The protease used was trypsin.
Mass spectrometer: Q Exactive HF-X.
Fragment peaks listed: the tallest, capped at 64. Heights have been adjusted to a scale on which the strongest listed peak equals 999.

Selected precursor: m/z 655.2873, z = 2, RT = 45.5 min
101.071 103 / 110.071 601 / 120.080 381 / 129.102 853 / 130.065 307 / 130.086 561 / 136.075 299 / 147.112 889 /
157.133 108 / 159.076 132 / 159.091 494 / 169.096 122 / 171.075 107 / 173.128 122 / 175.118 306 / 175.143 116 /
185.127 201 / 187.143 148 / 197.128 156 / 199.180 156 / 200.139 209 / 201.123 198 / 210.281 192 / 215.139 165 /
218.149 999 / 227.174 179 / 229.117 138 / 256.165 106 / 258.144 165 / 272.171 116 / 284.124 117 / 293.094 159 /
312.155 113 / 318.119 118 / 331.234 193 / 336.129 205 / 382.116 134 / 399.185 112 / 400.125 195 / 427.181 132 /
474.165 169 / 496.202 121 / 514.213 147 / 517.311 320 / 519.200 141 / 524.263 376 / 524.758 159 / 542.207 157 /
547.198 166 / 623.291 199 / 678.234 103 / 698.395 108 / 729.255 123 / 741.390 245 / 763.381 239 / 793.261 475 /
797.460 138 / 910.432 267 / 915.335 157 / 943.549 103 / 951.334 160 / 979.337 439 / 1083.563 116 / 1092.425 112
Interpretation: M[Oxidation]DHFMDWLAK
Certainty: 99%
PTMs: oxidation on M1
Elemental formula: C59H84N14O16S2
Share of listed intensity explained: 62%
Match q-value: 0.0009
Annotation:
  147.112 y1
  218.149 y2
  331.234 y3
  517.311 y4
  763.381 y6
  910.432 y7
  524.263 y8^2+
  400.125 b3
  547.198 b4
  678.234 b5
  793.261 b6
  979.337 b7
  1092.425 b8
  129.102 y1-H2O
  130.086 y1-NH3
  200.139 y2-H2O
  201.123 y2-NH3
  336.129 b3-CH4SO
  382.116 b3-H2O
  915.335 b7-CH4SO
  519.200 a4
  623.291 prec-CH4SO^2+
  157.133 internal LA-CO
  185.127 internal LA
  110.071 imm H
  120.080 imm F
  159.091 imm W